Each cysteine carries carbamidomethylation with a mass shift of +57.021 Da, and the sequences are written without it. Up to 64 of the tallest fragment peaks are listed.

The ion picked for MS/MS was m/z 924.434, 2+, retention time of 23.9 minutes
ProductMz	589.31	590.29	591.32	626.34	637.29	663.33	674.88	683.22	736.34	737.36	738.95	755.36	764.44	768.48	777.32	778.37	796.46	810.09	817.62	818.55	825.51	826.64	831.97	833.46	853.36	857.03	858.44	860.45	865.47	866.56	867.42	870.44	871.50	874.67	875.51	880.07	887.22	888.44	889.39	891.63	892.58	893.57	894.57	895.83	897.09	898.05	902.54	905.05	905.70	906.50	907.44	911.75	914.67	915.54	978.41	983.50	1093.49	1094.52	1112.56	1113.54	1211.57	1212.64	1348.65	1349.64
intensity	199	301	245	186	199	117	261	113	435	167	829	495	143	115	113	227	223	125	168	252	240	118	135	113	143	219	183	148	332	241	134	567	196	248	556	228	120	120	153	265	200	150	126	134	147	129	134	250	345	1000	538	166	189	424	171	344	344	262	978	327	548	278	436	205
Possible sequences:
- GGAADGAHVEIDENLHSR [99%]
Formula: C75H118N26O29; Monoisotopic mass: 1846.8558 Da; Intensity explained: 47%; Backbone bonds with an ion: 10 of 17; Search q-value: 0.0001; Protein's organism: Chlamydomonas reinhardtii
Fragment ions: {"626.34": "y5", "637.29": "b8", "674.88": "y11++", "736.34": "b9", "738.95": "y13++", "755.36": "y6", "796.46": "y14++", "831.97": "y15++", "853.36": "y7-NH3", "865.47": "b10", "870.44": "y7", "871.50": "y7 M+1", "915.54": "p-H2O++", "978.41": "b11", "983.50": "y8", "1093.49": "b12", "1112.56": "y9", "1113.54": "y9 M+1", "1211.57": "y10", "1212.64": "y10 M+1", "1348.65": "y11", "1349.64": "y11 M+1"}

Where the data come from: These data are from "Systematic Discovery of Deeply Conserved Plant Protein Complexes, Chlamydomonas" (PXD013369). Source organism: Chlamydomonas reinhardtii. Sample details: run type: fraction series; material: whole cells; fraction: 50. The enzyme used for digestion was trypsin. The fragments were produced by CID. The fragment scans are low resolution (about ±0.5 m/z).